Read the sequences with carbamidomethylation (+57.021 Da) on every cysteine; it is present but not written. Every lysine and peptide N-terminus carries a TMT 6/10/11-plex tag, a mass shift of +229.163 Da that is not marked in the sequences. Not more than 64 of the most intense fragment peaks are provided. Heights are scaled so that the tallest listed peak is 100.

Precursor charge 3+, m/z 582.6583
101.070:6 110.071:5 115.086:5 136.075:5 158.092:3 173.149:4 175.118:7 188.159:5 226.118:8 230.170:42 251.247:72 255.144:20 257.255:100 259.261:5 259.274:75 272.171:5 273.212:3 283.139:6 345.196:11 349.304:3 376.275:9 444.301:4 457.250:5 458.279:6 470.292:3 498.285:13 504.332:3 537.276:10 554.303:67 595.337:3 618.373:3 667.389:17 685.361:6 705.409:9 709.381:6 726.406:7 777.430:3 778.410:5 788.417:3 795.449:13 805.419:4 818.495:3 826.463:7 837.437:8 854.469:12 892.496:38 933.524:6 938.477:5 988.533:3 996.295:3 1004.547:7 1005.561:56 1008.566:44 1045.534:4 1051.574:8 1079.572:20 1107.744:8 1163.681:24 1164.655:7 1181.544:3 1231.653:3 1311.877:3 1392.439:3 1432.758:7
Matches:
* REPNQPQIPGQPR: high
Formula: C72[13C]4H125N24[15N]O22 | Monoisotopic mass: 1744.9536 Da | Mass error: -0.3 ppm | Matched intensity: 37% | Backbone bonds with an ion: 9 of 12 | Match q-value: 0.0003 | Source protein: Transcription factor SOX2 (SOX group B) (MGAL_10B094289, A0A8B6GVL8) | Protein's organism: Mytilus galloprovincialis | Measured neutral mass: 1744.953 Da | Residues the ladder does not order: R1-E2, P3-N4, G10-Q11
Annotation:
554.30 → y5
230.17 → intact tag
892.50 → y8
255.14 → y2-17
1079.57 → b7
667.39 → y6
795.45 → y7
498.29 → b2-17
854.47 → b5
537.28 → y5-17
837.44 → b5-17
175.12 → y1
726.41 → b4
283.14 → int PGQ
709.38 → b4-17
101.07 → immonium Q
272.17 → y2
457.25 → y4
778.41 → y7-17
1231.65 → y11
777.43 → b12-18^2
595.34 → b3-17
158.09 → y1-17

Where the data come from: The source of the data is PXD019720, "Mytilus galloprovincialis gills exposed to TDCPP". The specimen is from Mytilus galloprovincialis. Recorded for this sample: run type: fraction series; material: gills; mixed conditions: control, solvent control (acetone) and TDCPP 10 µg/L at 7 and 28 days; extract: high pH reversed-phase peptide fraction; fraction: fraction 4. The digesting enzyme was trypsin. MS/MS acquired on LTQ Orbitrap Elite.